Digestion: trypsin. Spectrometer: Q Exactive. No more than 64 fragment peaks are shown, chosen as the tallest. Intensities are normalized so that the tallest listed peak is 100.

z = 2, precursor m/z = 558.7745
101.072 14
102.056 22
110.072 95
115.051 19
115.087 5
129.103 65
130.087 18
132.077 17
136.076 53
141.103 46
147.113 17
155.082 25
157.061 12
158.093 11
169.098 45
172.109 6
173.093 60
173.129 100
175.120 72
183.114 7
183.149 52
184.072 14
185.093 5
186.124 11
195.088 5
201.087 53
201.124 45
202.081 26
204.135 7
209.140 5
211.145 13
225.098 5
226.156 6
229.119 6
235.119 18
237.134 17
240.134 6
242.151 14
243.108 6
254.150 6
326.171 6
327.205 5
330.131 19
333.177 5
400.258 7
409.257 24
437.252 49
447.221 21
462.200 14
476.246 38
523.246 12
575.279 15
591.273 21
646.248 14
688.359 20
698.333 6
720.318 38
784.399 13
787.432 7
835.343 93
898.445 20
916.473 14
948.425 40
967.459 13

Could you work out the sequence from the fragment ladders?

Converting the precursor at m/z 558.7745 (2+) to neutral mass gives 1115.534 Da.

The y ions, taken from the C-terminus, build up from water plus a proton (19.018):
y1 147.113: +128.095 = K
y 333.177: +186.064 = possibly W, or A + D, or E + G (order not shown)
y 447.221: +114.044 = N
y 575.279: +128.058 = Q
y 688.359: +113.080 = L/I
y 787.432: +99.073 = V
y 916.473: +129.041 = E
Going from the last y ion to the whole peptide (MH+): 200.07 = possibly A + E (order not shown)

b series read N-terminus first; origin at a proton (1.007):
b2 201.087: +200.080 = possibly A + E (order not shown)
b3 330.131: +129.044 = E

Together the steps give <gap 200.080>EVLQN<gap 186.064>K, with each open stretch written as its mass. Leu and Ile weigh the same, so both are written L.

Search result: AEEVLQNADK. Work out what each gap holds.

AE weighs 200.080, for the gap of 200.080.
AD weighs 186.064, for the gap of 186.064.
Whole peptide: calculated 1115.546 Da, measured 1115.534.

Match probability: 0.90
Peak annotations: 147.113 y(1); 333.177 y(3); 447.221 y(4); 575.279 y(5); 688.359 y(6); 787.432 y(7); 916.473 y(8); 201.087 b(2); 330.131 b(3); 129.103 y(1)-H2O; 130.087 y(1)-NH3; 173.093 a(2); 101.072 imm(Q); 102.056 imm(E)